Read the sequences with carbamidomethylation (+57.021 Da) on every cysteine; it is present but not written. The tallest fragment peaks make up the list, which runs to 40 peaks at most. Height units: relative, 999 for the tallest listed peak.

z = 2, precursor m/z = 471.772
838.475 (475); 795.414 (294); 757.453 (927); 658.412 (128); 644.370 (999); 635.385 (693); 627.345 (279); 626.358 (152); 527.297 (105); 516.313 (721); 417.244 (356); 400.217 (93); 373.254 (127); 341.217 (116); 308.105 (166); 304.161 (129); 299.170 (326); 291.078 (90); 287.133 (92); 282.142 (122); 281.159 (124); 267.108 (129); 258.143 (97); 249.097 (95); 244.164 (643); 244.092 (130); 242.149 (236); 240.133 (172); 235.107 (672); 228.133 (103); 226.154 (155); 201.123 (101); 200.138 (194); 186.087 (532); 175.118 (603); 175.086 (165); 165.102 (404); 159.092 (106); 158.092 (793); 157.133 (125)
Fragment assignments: {"y(1)": 175.12, "y(2)": 304.16, "y(3)": 417.24, "y(4)": 516.31, "y(5)": 644.37, "y(6)": 757.45, "b(2)": 186.09, "b(3)": 299.17, "y(2)-NH3": 287.13, "y(3)-NH3": 400.22, "y(5)-H2O": 626.36, "y(5)-NH3": 627.35, "b(3)-H2O": 281.16, "b(3)-NH3": 282.14, "a(2)": 158.09, "QV-CO internal": 200.14, "QV internal": 228.13, "LQ internal": 242.15, "LQV internal": 341.22}
Interpretation: NALQVLER
Probability: 0.99
Mods: none
Calculated monoisotopic mass: 941.5294 Da
Explained intensity: 58%
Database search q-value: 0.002
Order taken from the database: N1-A2

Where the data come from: Peptides were produced with trypsin as the protease. Spectra from Q Exactive.